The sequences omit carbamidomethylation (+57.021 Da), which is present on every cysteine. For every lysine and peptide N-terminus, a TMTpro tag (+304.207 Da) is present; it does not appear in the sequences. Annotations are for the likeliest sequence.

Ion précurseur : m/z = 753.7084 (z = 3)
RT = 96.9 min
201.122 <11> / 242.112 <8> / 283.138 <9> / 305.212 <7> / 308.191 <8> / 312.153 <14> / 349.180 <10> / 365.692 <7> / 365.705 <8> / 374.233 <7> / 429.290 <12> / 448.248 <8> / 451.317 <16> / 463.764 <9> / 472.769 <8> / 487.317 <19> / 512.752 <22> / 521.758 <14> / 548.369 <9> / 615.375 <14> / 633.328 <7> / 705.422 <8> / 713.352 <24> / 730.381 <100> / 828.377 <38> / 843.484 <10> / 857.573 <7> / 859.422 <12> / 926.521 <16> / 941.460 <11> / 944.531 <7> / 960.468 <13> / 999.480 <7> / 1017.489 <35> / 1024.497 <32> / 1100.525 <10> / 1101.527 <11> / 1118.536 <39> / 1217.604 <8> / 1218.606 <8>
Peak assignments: {"201.122": "TV internal", "283.138": "PGQ internal", "305.212": "whole tag", "349.180": "y3", "365.692": "y7 2+", "448.248": "y4", "487.317": "b2-H3PO4", "615.375": "b3-H3PO4", "633.328": "y6", "713.352": "b3", "730.381": "y7", "828.377": "b4", "843.484": "b5-H3PO4", "859.422": "y8", "941.460": "b5", "944.531": "b6-H3PO4", "960.468": "y9", "999.480": "y10-H2O", "1017.489": "y10", "1024.497": "b6-H2O", "1100.525": "y11-H2O", "1101.527": "y11-H2O 13C", "1118.536": "y11", "1217.604": "y12", "1218.606": "y12 13C"}
Matches:
1) S[Phospho]IQDLTVTGTEPGQVSSR - confident
Elemental formula: C85[13C]7H157N24[15N]2O37P | Monoisotopic mass: 2258.1116 Da | Bond coverage: 12 of 17 | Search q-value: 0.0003 | Order not shown by the fragments: S1-Q3, G13-Q14, S16-R18

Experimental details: Sample details: fraction: 6. Protein cleavage by trypsin. Note that fragmentation was by HCD.